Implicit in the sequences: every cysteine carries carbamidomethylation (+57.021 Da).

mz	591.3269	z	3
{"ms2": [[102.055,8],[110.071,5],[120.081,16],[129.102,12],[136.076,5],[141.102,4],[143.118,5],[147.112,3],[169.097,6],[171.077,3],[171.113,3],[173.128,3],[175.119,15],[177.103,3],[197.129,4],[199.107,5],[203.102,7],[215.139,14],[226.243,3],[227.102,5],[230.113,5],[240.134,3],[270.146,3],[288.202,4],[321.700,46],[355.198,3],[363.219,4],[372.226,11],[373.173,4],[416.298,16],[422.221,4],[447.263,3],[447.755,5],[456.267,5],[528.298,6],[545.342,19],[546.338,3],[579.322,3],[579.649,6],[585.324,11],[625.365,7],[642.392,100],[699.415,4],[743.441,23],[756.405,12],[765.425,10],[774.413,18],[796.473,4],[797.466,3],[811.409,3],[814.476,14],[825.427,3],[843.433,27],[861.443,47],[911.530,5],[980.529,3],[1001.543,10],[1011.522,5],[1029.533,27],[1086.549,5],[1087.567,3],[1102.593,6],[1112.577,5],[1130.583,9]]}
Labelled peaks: y1 +R at 175.119, y2 +I at 288.202, y3 +K at 416.298, y4 +E at 545.342, y5 +P at 642.392, y5++ at 321.700, y6 +T at 743.441, y6++ at 372.226, y7 +A at 814.476, y8 +P at 911.530, y8++ at 456.267, y13++ at 765.425, b6 at 774.413, b7 +S at 861.443, b9 +PA at 1029.533, b10 +T at 1130.583, y5-NH3 at 625.365, y6-H2O++ at 363.219, y7-H2O at 796.473, y8-H2O++ at 447.263, y8-NH3++ at 447.755, b4-H2O at 528.298, b6-H2O at 756.405, b7-H2O at 843.433, b7-H2O++ at 422.221, b9-H2O at 1011.522, b10-H2O at 1112.577, a1 at 102.055, a2 at 215.139, a9 at 1001.543, a10 at 1102.593, p-H2O+++ at 585.324, int(PA-CO) at 141.102, int(PA) at 169.097, int(TP-CO) at 171.113, int(TP) at 199.107, int(PE) at 227.102, int(PAT) at 270.146, int(PEK) at 355.198, imm(F) at 120.081
Likeliest peptide: ELFRLDSPATPEKIR, probability 0.99
Elemental formula: C79H130N22O24 | Theoretical neutral mass: 1770.9628 Da | Error: -2.2 ppm | Share of listed intensity explained: 84% | Taxon: Homo sapiens | Measured neutral mass: 1770.959 Da | Order not shown by the fragments: E1-L2, F3-D6

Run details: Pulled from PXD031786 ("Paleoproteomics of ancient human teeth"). The biological source of the sample is Homo sapiens. Recorded for this sample: material: ancient tooth. Enzyme: trypsin. Instrument for these spectra: Orbitrap Exploris 480.